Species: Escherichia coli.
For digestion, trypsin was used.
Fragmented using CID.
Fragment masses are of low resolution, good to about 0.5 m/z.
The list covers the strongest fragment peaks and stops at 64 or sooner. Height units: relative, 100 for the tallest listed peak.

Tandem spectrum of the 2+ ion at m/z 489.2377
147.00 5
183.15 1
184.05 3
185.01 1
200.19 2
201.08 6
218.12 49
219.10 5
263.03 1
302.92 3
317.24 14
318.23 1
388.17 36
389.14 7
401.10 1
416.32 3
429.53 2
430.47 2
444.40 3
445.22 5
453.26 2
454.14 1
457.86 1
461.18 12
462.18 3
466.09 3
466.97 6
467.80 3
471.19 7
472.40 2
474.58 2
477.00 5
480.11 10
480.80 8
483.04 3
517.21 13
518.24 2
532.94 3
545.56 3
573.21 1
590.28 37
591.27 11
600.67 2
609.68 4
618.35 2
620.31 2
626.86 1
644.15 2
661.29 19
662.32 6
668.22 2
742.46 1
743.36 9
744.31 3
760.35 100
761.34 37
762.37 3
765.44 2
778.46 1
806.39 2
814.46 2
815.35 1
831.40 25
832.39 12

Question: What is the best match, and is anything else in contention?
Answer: AQNFEAVAQ (99%)

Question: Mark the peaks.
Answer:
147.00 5 y1
183.15 1 ?
184.05 3 ?
185.01 1 ?
200.19 2 ?
201.08 6 y2-NH3
218.12 49 y2
219.10 5 ?
263.03 1 ?
302.92 3 ?
317.24 14 y3
318.23 1 ?
388.17 36 y4
389.14 7 y4 M+1
401.10 1 ?
416.32 3 ?
429.53 2 ?
430.47 2 ?
444.40 3 ?
445.22 5 ?
453.26 2 ?
454.14 1 ?
457.86 1 ?
461.18 12 b4
462.18 3 b4 M+1
466.09 3 ?
466.97 6 ?
467.80 3 ?
471.19 7 ?
472.40 2 ?
474.58 2 ?
477.00 5 ?
480.11 10 parent-H2O^2+
480.80 8 ?
483.04 3 ?
517.21 13 y5
518.24 2 y5 M+1
532.94 3 ?
545.56 3 ?
573.21 1 ?
590.28 37 b5
591.27 11 b5 M+1
600.67 2 ?
609.68 4 ?
618.35 2 ?
620.31 2 ?
626.86 1 ?
644.15 2 ?
661.29 19 b6
662.32 6 b6 M+1
668.22 2 ?
742.46 1 ?
743.36 9 b7-NH3
744.31 3 b7-NH3 M+1
760.35 100 b7
761.34 37 b7 M+1
762.37 3 ?
765.44 2 ?
778.46 1 ?
806.39 2 ?
814.46 2 ?
815.35 1 ?
831.40 25 b8
832.39 12 b8 M+1

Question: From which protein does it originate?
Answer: Outer membrane porin C (ompC, Q8XE41), residues 273 to 281.

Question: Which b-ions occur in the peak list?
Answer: b4, b5, b6, b7 and b8.

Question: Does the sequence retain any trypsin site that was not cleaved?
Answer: No, none.